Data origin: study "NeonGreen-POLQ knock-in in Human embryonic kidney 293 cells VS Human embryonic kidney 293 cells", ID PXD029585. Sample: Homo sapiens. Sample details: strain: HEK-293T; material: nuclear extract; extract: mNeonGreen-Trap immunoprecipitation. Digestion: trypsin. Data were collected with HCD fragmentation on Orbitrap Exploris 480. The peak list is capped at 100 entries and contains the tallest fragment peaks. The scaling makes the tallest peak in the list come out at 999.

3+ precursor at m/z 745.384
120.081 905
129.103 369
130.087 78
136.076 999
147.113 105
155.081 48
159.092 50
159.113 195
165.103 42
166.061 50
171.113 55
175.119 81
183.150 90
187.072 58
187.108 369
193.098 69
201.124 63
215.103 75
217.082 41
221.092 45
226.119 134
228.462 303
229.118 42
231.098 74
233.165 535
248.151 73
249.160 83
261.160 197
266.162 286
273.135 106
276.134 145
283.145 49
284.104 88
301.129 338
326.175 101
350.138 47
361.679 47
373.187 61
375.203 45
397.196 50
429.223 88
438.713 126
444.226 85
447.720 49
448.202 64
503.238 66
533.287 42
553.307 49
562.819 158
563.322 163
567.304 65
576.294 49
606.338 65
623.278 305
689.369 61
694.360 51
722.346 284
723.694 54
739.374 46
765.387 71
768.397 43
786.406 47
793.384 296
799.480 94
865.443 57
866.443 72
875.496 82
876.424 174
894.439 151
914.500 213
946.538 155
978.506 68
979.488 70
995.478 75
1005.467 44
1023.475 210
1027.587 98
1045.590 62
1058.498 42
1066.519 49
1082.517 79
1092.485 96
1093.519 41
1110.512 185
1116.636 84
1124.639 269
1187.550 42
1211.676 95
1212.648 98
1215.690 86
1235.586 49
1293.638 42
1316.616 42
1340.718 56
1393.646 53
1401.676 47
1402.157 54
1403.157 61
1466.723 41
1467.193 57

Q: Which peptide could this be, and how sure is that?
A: RYSSEVATESPLDFTKYLK [0.99]

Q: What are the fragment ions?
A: imm. F = 120.081 | y1-H2O = 129.103 | y1-NH3 = 130.087 | imm. Y = 136.076 | y1 = 147.113 | internal VA = 171.113 | internal EV-CO = 201.124 | internal SE = 217.082 | internal EV = 229.118 | internal TE = 231.098 | b6²⁺ = 361.679 | b7²⁺ = 397.196 | b8-H2O²⁺ = 438.713 | b8²⁺ = 447.720 | b9-H2O²⁺ = 503.238 | y9²⁺ = 562.819 | y9²⁺ 13C = 563.322 | y10²⁺ = 606.338 | b5 = 623.278 | b6 = 722.346 | p-H2O³⁺ = 739.374 | a7 = 765.387 | b7 = 793.384 | y6 = 799.480 | a8 = 866.443 | b8-H2O = 876.424 | b8 = 894.439 | y7 = 914.500 | a9 = 995.478 | b9-H2O = 1005.467 | b9 = 1023.475 | y8 = 1027.587 | a10 = 1082.517 | b10-H2O = 1092.485 | b10 = 1110.512 | y9 = 1124.639 | y10 = 1211.676 | y11 = 1340.718

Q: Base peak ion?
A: m/z 136.076 is labelled imm. Y, which refers to the immonium ion of tyrosine.